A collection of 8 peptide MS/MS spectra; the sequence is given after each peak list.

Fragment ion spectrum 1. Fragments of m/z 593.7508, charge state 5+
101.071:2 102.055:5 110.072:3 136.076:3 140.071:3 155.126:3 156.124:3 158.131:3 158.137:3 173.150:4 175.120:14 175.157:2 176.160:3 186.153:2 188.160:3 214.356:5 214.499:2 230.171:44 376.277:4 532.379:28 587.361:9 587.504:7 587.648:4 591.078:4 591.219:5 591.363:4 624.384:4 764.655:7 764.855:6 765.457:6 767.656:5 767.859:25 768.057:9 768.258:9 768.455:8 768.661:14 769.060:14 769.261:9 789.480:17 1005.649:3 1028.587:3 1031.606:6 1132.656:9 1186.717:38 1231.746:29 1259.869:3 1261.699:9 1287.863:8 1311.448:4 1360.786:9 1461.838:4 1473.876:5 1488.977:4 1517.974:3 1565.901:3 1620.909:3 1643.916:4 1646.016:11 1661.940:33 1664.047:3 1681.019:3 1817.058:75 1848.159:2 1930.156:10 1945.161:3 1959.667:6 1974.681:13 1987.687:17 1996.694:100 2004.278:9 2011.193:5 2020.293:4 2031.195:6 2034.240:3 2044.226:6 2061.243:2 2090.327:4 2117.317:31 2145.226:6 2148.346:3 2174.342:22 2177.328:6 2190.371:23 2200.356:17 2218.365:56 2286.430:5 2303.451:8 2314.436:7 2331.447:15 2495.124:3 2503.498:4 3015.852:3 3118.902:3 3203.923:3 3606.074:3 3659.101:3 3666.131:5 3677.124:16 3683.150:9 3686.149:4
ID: [TMT6plex]-SAAETVTK[TMT6plex]GGIM[Oxidation]LPEK[TMT6plex]SQGK[TMT6plex]
Match confidence: 90%
Mods: a TMT 6/10/11-plex tag on the N-terminus, a TMT 6/10/11-plex tag on K8, oxidation on M12, a TMT 6/10/11-plex tag on K16 and a TMT 6/10/11-plex tag on K20 | Elemental formula: C118[13C]16H230N28[15N]4O39S | Explained intensity: 10%
Identified fragments:
| m/z | ion |
|---|---|
| 101.071 | imm Q |
| 102.055 | imm E |
| 230.171 | tag ion |
| 376.277 | y1 |
| 1005.649 | y5 |
| 1231.746 | y7 |
| 1360.786 | b10 |
| 1473.876 | b11 |
| 1620.909 | b12 |

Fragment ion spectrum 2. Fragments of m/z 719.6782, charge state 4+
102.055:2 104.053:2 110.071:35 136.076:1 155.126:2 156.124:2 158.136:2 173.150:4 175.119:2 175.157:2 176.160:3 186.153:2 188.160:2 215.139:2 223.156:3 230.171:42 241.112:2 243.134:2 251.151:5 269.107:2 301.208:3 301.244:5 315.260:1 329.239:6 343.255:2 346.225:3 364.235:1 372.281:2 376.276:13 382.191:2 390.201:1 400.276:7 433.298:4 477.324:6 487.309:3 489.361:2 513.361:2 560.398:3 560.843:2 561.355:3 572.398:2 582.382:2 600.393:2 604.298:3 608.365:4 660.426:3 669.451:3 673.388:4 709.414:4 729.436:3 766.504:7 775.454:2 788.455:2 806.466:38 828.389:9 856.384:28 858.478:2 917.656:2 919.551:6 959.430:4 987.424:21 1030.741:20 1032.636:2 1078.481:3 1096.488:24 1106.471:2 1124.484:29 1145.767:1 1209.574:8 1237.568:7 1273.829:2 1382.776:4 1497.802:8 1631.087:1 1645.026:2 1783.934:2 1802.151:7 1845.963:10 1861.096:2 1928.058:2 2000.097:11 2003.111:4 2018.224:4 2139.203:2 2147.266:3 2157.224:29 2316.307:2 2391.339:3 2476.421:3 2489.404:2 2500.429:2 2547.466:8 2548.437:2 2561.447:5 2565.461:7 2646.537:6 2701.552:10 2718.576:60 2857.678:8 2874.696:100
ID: [TMT6plex]-VASLEESEGNK[TMT6plex]QDLK[TMT6plex]ALK[TMT6plex]
Match confidence: 99%
Mods: a TMT 6/10/11-plex tag on the N-terminus, a TMT 6/10/11-plex tag on K11, a TMT 6/10/11-plex tag on K15 and a TMT 6/10/11-plex tag on K18 | Elemental formula: C115[13C]16H223N27[15N]4O39 | Explained intensity: 22%
Identified fragments:
| m/z | ion |
|---|---|
| 102.055 | imm E |
| 230.171 | tag ion |
| 301.244 | a1 |
| 329.239 | b1 |
| 372.281 | a2 |
| 376.276 | y1 |
| 400.276 | b2 |
| 487.309 | b3 |
| 489.361 | y2 |
| 560.398 | y3 |
| 572.398 | a4 |
| 582.382 | y9^3 |
| 600.393 | b4 |
| 729.436 | b5 |
| 858.478 | b6 |
| 917.656 | y4 |
| 1030.741 | y5 |
| 1145.767 | y6 |
| 1273.829 | y7 |
| 1631.087 | y8 |
| 1802.151 | y10 |
| 1845.963 | b13 |
| 2018.224 | y12 |
| 2147.266 | y13 |
| 2316.307 | b15 |
| 2476.421 | y16 |
| 2500.429 | b17 |
| 2547.466 | y17 |

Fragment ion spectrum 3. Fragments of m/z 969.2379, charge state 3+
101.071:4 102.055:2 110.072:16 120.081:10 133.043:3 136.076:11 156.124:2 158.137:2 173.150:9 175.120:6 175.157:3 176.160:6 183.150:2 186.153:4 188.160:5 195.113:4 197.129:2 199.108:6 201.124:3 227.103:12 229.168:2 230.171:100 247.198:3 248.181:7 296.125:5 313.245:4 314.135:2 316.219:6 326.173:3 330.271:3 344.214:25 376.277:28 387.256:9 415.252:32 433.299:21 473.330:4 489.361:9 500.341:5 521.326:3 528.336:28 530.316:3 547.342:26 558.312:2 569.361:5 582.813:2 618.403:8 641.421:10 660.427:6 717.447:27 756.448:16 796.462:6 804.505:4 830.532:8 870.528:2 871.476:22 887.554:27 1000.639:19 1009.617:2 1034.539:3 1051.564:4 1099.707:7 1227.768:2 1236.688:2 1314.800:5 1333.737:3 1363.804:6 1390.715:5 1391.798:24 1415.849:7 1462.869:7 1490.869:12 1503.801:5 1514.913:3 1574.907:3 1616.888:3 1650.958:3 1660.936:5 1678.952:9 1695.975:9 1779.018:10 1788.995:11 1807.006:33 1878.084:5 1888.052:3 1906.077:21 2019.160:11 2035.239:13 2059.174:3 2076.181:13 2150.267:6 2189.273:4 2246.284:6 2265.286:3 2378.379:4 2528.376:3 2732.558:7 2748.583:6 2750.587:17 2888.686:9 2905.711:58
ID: [TMT6plex]-NAIIDDYK[TMT6plex]VTSQVLGLGINGK[TMT6plex]
Match confidence: 99%
Mods: a TMT 6/10/11-plex tag on the N-terminus, a TMT 6/10/11-plex tag on K8 and a TMT 6/10/11-plex tag on K21 | Elemental formula: C122[13C]12H224N29[15N]3O38 | Explained intensity: 76%
Identified fragments:
| m/z | ion |
|---|---|
| 101.071 | imm Q |
| 136.076 | imm Y |
| 201.124 | int(VT) |
| 230.171 | tag ion |
| 316.219 | a1 |
| 344.214 | b1 |
| 376.277 | y1 |
| 387.256 | a2 |
| 415.252 | b2 |
| 433.299 | y2 |
| 500.341 | a3 |
| 528.336 | b3 |
| 530.316 | y3-NH3 |
| 547.342 | y3 |
| 641.421 | b4 |
| 660.427 | y4 |
| 717.447 | y5 |
| 756.448 | b5 |
| 796.462 | b10^2 |
| 830.532 | y6 |
| 870.528 | y7-NH3 |
| 871.476 | b6 |
| 887.554 | y7 |
| 1000.639 | y8 |
| 1009.617 | y15-NH3^2 |
| 1034.539 | b7 |
| 1099.707 | y9 |
| 1227.768 | y10 |
| 1314.800 | y11 |
| 1363.804 | a8 |
| 1391.798 | b8 |
| 1415.849 | y12 |
| 1462.869 | a9 |
| 1490.869 | b9 |
| 1514.913 | y13 |
| 1650.958 | a11 |
| 1660.936 | b11-H2O |
| 1678.952 | b11 |
| 1779.018 | a12 |
| 1788.995 | b12-H2O |
| 1807.006 | b12 |
| 1878.084 | a13 |
| 1888.052 | b13-H2O |
| 1906.077 | b13 |
| 2019.160 | b14 |
| 2035.239 | y15 |
| 2076.181 | b15 |
| 2150.267 | y16 |
| 2189.273 | b16 |
| 2246.284 | b17 |
| 2265.286 | y17 |
| 2378.379 | y18 |
| 2905.711 | precursor |

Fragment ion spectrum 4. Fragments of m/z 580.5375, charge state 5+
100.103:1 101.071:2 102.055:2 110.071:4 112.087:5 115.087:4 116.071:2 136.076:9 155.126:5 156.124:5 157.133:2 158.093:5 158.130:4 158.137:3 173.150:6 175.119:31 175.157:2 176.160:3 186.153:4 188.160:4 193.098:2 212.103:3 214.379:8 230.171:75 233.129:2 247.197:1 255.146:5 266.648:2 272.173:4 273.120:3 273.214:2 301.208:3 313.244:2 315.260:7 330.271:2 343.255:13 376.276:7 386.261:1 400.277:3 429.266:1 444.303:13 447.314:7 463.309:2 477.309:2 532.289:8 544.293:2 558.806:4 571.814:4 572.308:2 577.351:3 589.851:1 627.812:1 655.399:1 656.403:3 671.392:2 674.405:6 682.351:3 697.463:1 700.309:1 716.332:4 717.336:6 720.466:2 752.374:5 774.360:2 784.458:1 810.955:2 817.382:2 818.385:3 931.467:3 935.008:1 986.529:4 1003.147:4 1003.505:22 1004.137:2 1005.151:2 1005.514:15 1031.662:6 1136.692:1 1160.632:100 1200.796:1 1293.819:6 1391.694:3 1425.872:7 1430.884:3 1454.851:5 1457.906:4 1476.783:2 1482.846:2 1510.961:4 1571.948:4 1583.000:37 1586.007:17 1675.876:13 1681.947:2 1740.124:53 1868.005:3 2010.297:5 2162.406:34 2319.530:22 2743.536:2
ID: [TMT6plex]-AGADRPK[TMT6plex]GEAAAQADK[TMT6plex]PNSK[TMT6plex]
Match confidence: 90%
Mods: a TMT 6/10/11-plex tag on the N-terminus, a TMT 6/10/11-plex tag on K7, a TMT 6/10/11-plex tag on K16 and a TMT 6/10/11-plex tag on K20 | Elemental formula: C113[13C]16H216N32[15N]4O38 | Explained intensity: 18%
Identified fragments:
| m/z | ion |
|---|---|
| 101.071 | imm Q |
| 102.055 | imm E |
| 112.087 | imm R-NH3 |
| 230.171 | tag ion |
| 273.214 | a1 |
| 301.208 | b1 |
| 376.276 | y1 |
| 429.266 | b3 |
| 463.309 | y2 |
| 544.293 | b4 |
| 577.351 | y3 |
| 674.405 | y4 |
| 1031.662 | y5 |
| 1136.692 | b7-H2O |
| 1454.851 | a11 |
| 1482.846 | b11 |
| 1681.947 | b13 |
| 1868.005 | b15 |

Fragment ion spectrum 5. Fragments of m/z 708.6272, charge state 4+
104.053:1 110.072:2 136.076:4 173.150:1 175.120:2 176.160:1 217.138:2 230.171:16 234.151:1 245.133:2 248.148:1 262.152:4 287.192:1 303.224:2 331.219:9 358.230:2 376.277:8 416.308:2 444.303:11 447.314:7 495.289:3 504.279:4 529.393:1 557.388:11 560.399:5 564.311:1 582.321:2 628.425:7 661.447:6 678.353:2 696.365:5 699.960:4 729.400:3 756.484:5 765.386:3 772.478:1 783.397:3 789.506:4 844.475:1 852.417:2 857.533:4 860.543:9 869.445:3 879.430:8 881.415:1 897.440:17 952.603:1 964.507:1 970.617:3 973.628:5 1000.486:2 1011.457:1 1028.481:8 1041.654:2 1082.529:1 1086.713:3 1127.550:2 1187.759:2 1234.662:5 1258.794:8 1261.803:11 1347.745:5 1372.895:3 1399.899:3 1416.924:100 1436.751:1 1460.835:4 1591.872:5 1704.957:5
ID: [TMT6plex]-QHSNSNMVIMLIGNK[TMT6plex]SDLESR
Match confidence: 99%
Mods: a TMT 6/10/11-plex tag on the N-terminus and a TMT 6/10/11-plex tag on K15 | Elemental formula: C113[13C]8H205N33[15N]2O38S2 | Explained intensity: 31%
Identified fragments:
| m/z | ion |
|---|---|
| 104.053 | imm M |
| 110.072 | imm H |
| 175.120 | y1 |
| 230.171 | tag ion |
| 248.148 | b2^2 |
| 262.152 | y2 |
| 358.230 | b1 |
| 495.289 | b2 |
| 504.279 | y4 |
| 564.311 | b3-H2O |
| 582.321 | b3 |
| 678.353 | b4-H2O |
| 696.365 | b4 |
| 765.386 | b5-H2O |
| 783.397 | b5 |
| 844.475 | y13-NH3^2 |
| 869.445 | a6 |
| 879.430 | b6-H2O |
| 897.440 | b6 |
| 1000.486 | a7 |
| 1011.457 | b7-NH3 |
| 1028.481 | b7 |
| 1127.550 | b8 |
| 1234.662 | y9 |
| 1347.745 | y10 |
| 1460.835 | y11 |
| 1591.872 | y12 |
| 1704.957 | y13 |

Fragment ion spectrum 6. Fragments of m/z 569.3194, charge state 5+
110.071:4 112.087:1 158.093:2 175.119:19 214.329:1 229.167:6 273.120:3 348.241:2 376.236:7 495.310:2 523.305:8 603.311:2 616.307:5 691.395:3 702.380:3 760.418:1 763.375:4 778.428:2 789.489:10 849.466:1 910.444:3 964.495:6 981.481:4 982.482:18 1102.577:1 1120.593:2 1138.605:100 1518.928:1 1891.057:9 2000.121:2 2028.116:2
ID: [TMT6plex]-K[TMT6plex]SDPFQK[TMT6plex]EQDHLVEEVAR
Match confidence: 90%
Mods: a TMT 6/10/11-plex tag on the N-terminus, a TMT 6/10/11-plex tag on K1 and a TMT 6/10/11-plex tag on K7 | Elemental formula: C117[13C]12H207N30[15N]3O38 | Explained intensity: 24%
Identified fragments:
| m/z | ion |
|---|---|
| 110.071 | imm H |
| 112.087 | imm R-NH3 |
| 158.093 | y1-NH3 |
| 175.119 | y1 |
| 603.311 | y5 |
| 702.380 | y6 |
| 789.489 | b3 |
| 1518.928 | b7 |
| 1891.057 | b10 |
| 2000.121 | a11 |
| 2028.116 | b11 |

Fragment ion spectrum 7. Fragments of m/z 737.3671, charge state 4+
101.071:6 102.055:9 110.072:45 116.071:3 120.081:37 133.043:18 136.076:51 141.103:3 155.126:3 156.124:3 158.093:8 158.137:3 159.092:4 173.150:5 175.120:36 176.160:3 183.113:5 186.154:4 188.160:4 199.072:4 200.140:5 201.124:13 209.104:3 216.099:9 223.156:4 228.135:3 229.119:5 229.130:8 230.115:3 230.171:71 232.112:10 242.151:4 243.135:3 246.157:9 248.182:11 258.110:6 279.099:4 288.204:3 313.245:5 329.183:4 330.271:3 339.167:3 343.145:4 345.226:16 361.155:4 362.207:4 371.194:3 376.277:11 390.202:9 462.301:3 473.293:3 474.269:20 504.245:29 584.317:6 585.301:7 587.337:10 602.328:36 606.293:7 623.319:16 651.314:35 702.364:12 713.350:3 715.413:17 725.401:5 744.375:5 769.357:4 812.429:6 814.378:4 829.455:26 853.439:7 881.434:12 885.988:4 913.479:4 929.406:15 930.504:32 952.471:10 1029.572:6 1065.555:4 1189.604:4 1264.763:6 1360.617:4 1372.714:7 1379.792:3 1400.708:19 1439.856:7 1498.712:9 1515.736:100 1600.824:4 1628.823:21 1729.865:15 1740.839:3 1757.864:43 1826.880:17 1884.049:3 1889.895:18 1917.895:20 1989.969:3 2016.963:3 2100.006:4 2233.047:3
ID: [TMT6plex]-C[Carbamidomethyl]NFYDNK[TMT6plex]DLEC[Carbamidomethyl]VTNLQEVAR
Match confidence: 99%
Mods: a TMT 6/10/11-plex tag on the N-terminus, carbamidomethylation on C1, a TMT 6/10/11-plex tag on K7 and carbamidomethylation on C11 | Elemental formula: C120[13C]8H202N32[15N]2O41S2 | Explained intensity: 79%
Identified fragments:
| m/z | ion |
|---|---|
| 101.071 | imm Q |
| 102.055 | imm E |
| 120.081 | imm F |
| 133.043 | imm C(cam) |
| 136.076 | imm Y |
| 158.093 | y1-NH3 |
| 175.120 | y1 |
| 183.113 | int(VT-H2O) |
| 200.140 | int(NL-CO) |
| 201.124 | int(VT) |
| 216.099 | int(TN) |
| 228.135 | int(NL) |
| 229.119 | int(DL) |
| 229.130 | y2-NH3 |
| 230.115 | int(QE-CO) |
| 230.171 | tag ion |
| 242.151 | int(LQ) |
| 243.135 | int(LE) |
| 246.157 | y2 |
| 258.110 | int(QE) |
| 279.099 | int(YD) |
| 329.183 | int(TNL) |
| 343.145 | int(C[Carbamidomethyl]VT-H2O) |
| 345.226 | y3 |
| 361.155 | int(C[Carbamidomethyl]VT) |
| 362.207 | a1 |
| 371.194 | int(LQE) |
| 390.202 | b1 |
| 473.293 | int(K[TMT6plex]D) |
| 474.269 | y4 |
| 504.245 | b2 |
| 584.317 | y5-H2O |
| 585.301 | y5-NH3 |
| 587.337 | int(DNK[TMT6plex]) |
| 602.328 | y5 |
| 623.319 | a3 |
| 651.314 | b3 |
| 702.364 | int(DNK[TMT6plex]D) |
| 715.413 | y6 |
| 812.429 | y7-NH3 |
| 814.378 | b4 |
| 829.455 | y7 |
| 913.479 | y8-NH3 |
| 929.406 | b5 |
| 930.504 | y8 |
| 1029.572 | y9 |
| 1189.604 | y10 |
| 1372.714 | a7 |
| 1400.708 | b7 |
| 1498.712 | b8-NH3 |
| 1515.736 | b8 |
| 1600.824 | a9 |
| 1628.823 | b9 |
| 1729.865 | a10 |
| 1740.839 | b10-NH3 |
| 1757.864 | b10 |
| 1889.895 | a11 |
| 1917.895 | b11 |
| 2016.963 | b12 |
| 2100.006 | b13-H2O |

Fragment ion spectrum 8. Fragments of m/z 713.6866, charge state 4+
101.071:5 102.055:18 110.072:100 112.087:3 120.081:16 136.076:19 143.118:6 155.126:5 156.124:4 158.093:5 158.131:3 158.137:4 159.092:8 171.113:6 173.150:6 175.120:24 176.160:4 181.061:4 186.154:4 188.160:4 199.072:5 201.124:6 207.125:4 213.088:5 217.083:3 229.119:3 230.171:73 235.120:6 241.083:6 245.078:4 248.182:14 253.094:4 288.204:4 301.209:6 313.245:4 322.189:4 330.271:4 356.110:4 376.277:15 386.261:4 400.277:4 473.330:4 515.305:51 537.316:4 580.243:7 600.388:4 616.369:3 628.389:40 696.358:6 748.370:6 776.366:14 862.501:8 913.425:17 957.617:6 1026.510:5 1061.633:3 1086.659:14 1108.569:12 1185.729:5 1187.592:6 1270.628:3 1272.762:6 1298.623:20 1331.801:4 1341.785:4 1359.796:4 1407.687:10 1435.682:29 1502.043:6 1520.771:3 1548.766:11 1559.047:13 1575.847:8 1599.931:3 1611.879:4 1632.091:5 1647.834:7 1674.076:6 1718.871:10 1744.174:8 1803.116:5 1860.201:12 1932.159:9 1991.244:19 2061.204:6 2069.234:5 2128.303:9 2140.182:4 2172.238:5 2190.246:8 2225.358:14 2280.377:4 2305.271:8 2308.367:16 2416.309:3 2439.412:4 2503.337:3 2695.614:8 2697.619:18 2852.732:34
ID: [TMT6plex]-AVDIPHMDIEALK[TMT6plex]K[TMT6plex]LNK[TMT6plex]
Match confidence: 99%
Mods: a TMT 6/10/11-plex tag on the N-terminus, a TMT 6/10/11-plex tag on K13, a TMT 6/10/11-plex tag on K14 and a TMT 6/10/11-plex tag on K17 | Elemental formula: C118[13C]16H227N27[15N]4O33S | Explained intensity: 34%
Identified fragments:
| m/z | ion |
|---|---|
| 102.055 | imm E |
| 110.072 | imm H |
| 230.171 | tag ion |
| 301.209 | b1 |
| 376.277 | y1 |
| 400.277 | b2 |
| 515.305 | b3 |
| 628.389 | b4 |
| 862.501 | b6 |
| 1108.569 | b8 |
| 1502.043 | y7 |
| 1744.174 | y9 |

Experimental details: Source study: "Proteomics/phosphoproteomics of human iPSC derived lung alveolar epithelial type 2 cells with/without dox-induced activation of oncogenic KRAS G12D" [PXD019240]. Origin (species): Homo sapiens. Digestion enzyme: trypsin. MS/MS acquired on Q Exactive HF-X. Fragment peaks have been charge-reduced to 1+ wherever their charge could be determined.